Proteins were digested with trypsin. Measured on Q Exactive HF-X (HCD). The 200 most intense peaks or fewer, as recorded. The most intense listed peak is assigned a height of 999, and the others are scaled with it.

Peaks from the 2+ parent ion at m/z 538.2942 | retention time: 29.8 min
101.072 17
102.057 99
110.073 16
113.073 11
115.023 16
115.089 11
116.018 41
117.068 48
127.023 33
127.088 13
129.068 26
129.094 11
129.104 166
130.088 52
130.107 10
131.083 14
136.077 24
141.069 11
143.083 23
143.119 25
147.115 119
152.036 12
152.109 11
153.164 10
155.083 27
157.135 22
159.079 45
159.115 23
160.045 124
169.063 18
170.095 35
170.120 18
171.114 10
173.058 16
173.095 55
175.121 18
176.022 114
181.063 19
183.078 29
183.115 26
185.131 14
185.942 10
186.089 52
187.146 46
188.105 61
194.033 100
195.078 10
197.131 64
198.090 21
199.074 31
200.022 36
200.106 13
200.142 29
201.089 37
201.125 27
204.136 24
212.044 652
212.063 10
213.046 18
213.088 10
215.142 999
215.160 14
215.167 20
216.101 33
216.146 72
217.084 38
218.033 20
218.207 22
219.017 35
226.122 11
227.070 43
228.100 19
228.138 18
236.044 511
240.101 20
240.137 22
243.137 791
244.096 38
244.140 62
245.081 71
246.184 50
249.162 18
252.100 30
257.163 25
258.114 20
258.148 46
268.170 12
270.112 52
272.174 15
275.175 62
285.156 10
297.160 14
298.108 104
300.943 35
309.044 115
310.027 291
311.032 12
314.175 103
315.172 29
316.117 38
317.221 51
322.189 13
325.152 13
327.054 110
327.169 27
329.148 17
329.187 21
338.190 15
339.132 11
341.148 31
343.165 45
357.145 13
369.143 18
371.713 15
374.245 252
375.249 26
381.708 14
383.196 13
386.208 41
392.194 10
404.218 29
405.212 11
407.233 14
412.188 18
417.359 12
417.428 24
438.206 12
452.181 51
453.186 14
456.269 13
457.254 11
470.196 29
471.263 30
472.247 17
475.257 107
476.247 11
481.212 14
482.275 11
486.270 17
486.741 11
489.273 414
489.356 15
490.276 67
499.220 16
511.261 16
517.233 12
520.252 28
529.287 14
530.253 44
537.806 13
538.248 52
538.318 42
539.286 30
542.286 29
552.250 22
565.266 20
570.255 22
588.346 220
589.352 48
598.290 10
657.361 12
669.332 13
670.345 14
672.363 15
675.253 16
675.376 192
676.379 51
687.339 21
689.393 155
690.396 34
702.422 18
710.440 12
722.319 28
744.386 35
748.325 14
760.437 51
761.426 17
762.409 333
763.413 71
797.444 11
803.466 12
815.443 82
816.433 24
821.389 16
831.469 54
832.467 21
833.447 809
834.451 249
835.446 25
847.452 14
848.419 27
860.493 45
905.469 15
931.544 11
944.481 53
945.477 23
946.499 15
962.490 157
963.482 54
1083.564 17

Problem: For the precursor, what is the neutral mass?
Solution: In daltons, 1074.574, from (m/z − 1.00728) × 2.

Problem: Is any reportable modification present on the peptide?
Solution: Yes. What should be reported: deamidation on N7.

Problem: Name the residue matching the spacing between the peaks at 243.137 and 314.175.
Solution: The spacing of 71.038 matches alanine (A), whose residue mass is 71.037.

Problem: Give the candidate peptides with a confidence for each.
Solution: LEASSVN(+0.98)GAVK
Estimated probability: 0.99
Competing matches: n/a

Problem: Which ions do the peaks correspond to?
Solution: 101.072 -> internal GA-CO, 102.057 -> immonium E, 129.068 -> internal GA, 129.104 -> y_1-H2O+, 130.088 -> y_1-NH3+, 130.107 -> y_1-H2O+ isotope, 131.083 -> internal AS-CO, 141.069 -> internal AS-H2O, 143.119 -> internal AV-CO, 147.115 -> y_1+, 159.079 -> internal AS, 171.114 -> internal AV, 173.058 -> internal N(+0.98)G, 173.095 -> internal EA-CO, 183.078 -> internal EA-H2O, 201.089 -> internal EA, 215.142 -> a_2+, 228.138 -> internal GAV, 243.137 -> b_2+, 244.096 -> internal N(+0.98)GA, 244.140 -> b_2+ isotope, 246.184 -> y_2+, 314.175 -> b_3+, 317.221 -> y_3+, 329.187 -> y_7-H2O++, 338.190 -> y_7++, 343.165 -> internal VN(+0.98)GA, 374.245 -> y_4+, 375.249 -> y_4+ isotope, 381.708 -> y_8++, 383.196 -> b_4-H2O+, 472.247 -> y_5-NH3+, 489.273 -> y_5+, 490.276 -> y_5+ isotope, 529.287 -> precursor-H2O++, 588.346 -> y_6+, 589.352 -> y_6+ isotope, 657.361 -> y_7-H2O+, 675.376 -> y_7+, 676.379 -> y_7+ isotope, 762.409 -> y_8+, 763.413 -> y_8+ isotope, 815.443 -> y_9-H2O+, 833.447 -> y_9+, 834.451 -> y_9+ isotope, 944.481 -> y_10-H2O+, 945.477 -> y_10-H2O+ isotope, 962.490 -> y_10+

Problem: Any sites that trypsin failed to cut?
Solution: Count: 0.

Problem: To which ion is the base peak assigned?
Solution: The signal at m/z 215.142 is annotated a_2+: the first 2 residues (LE), charge 1+, minus CO.

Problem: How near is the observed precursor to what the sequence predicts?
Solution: The calculated m/z is 538.2851, so the error is +16.9 ppm.